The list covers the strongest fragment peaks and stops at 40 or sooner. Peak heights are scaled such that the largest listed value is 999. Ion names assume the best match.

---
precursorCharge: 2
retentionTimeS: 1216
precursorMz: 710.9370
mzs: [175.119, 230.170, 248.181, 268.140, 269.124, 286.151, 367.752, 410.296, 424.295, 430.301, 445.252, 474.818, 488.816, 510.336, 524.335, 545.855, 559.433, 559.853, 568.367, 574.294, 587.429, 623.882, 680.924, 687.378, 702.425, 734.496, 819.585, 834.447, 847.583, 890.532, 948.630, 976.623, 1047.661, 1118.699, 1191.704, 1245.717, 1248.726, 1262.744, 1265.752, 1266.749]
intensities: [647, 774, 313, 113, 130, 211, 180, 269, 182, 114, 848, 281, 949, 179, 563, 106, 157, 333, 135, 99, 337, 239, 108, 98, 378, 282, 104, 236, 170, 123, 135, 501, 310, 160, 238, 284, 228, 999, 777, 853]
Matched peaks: 175.119 = y1, 445.252 = y4, 574.294 = y5, 687.378 = y6, 834.447 = y7, 587.429 = b1, 734.496 = b2, 847.583 = b3, 976.623 = b4, 488.816 = b4++, 1047.661 = b5, 524.335 = b5++, 1118.699 = b6, 559.853 = b6++, 623.882 = b7++, 286.151 = y2-NH3, 559.433 = a1, 819.585 = a3, 948.630 = a4, 702.425 = precursor-NH3++, 230.170 = intact tag
Possible identities: {"[+229.1629]-K[+229.1629]FIEAAQR": "99%"}
Modified residues: a TMT 6/10/11-plex tag on the N-terminus and a TMT 6/10/11-plex tag on K1; Elemental formula: C59[13C]8H111N15[15N]2O16; Mass error: -0.7 ppm; Matched intensity: 57%; Source protein: COP9 signalosome complex subunit 4 (Cops4, Q68FS2); Protein positions: 200-207; Taxon: Rattus norvegicus; Precursor neutral mass: 1419.859 Da

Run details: Material from Rattus norvegicus was analysed. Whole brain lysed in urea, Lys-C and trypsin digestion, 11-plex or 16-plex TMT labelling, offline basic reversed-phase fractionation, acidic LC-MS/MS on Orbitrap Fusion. The enzyme used for digestion was trypsin. Instrument used: Orbitrap Fusion. Fragmentation used: HCD.